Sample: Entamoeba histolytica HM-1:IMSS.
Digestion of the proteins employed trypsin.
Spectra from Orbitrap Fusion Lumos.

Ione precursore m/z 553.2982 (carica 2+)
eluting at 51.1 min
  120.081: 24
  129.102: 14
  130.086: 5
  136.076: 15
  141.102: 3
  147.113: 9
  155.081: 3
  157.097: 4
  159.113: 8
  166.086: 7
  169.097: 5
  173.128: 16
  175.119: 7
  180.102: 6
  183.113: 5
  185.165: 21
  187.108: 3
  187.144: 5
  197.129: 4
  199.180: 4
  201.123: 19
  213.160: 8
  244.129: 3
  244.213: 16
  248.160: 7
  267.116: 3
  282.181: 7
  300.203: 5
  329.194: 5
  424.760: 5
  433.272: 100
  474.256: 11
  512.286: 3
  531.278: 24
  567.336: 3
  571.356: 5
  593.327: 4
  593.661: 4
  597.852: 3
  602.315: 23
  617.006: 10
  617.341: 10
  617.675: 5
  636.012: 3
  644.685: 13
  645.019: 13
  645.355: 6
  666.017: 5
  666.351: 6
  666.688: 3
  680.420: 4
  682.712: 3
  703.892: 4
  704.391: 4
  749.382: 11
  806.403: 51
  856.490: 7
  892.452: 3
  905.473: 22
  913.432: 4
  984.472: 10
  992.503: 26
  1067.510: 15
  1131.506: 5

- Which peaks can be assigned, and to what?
  y1 147.113; y2 248.160; y4 474.256; y5 531.278; y6 602.315; y7 749.382; y8 806.403; y9 905.473; y10 992.503; b2 201.123; y1-H2O 129.102; y1-NH3 130.086; b2-H2O 183.113; b3-H2O 282.181; a2 173.128; int. SVG 244.129; imm F 120.081

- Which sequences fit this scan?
  ISVGFAGPETK
ID confidence: near certain, 99%

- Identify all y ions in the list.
  y1, y2, y4, y5, y6, y7, y8, y9 and y10.

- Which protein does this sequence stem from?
  p-glycoprotein 6, putative (EHI_050640, B1N2J5), residues 169 to 179.

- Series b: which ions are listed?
  b2.

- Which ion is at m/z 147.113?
  m/z 147.113 is assigned as y1, that is, the last residue (K), charge 1+.